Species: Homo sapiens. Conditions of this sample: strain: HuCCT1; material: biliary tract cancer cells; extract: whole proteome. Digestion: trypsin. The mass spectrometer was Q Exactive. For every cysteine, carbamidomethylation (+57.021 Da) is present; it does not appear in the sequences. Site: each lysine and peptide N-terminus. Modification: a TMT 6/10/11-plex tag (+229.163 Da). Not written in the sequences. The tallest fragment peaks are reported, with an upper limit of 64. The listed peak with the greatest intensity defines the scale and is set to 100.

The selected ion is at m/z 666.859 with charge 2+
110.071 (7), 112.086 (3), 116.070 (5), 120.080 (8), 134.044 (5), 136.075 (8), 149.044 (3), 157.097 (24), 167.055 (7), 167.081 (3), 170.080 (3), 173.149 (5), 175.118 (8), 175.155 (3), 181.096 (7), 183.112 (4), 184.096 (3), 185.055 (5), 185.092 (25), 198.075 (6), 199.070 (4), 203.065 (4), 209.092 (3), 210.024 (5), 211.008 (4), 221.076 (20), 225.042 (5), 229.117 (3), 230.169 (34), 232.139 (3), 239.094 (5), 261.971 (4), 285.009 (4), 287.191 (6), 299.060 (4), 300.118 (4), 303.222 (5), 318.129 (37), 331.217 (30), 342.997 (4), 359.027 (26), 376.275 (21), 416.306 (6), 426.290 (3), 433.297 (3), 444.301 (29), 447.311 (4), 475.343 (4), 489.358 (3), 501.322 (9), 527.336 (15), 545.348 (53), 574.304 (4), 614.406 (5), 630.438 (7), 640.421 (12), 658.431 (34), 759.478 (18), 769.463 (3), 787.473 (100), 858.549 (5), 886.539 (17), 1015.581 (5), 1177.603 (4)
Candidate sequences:
1) TITLEVEPSD	confident
Modifications: only the fixed ones | Monoisotopic mass: 1331.7023 Da | Bond coverage: 9 of 9 | Neutral mass: 1331.703 Da | Cleavage: one end was not made by the enzyme | Order not fixed by the main ion series: none
Assignments:
* 134.04 = y1
* 157.10 = internal PS-CO
* 167.08 = internal PS-H2O
* 185.09 = internal PS
* 203.07 = y2-H2O
* 221.08 = y2
* 229.12 = internal EV
* 230.17 = intact tag
* 300.12 = y3-H2O
* 303.22 = a1
* 318.13 = y3
* 331.22 = b1
* 416.31 = a2
* 426.29 = b2-H2O
* 444.30 = b2
* 527.34 = b3-H2O
* 545.35 = b3
* 630.44 = a4
* 640.42 = b4-H2O
* 658.43 = b4
* 759.48 = a5
* 769.46 = b5-H2O
* 787.47 = b5
* 858.55 = a6
* 886.54 = b6
* 1015.58 = b7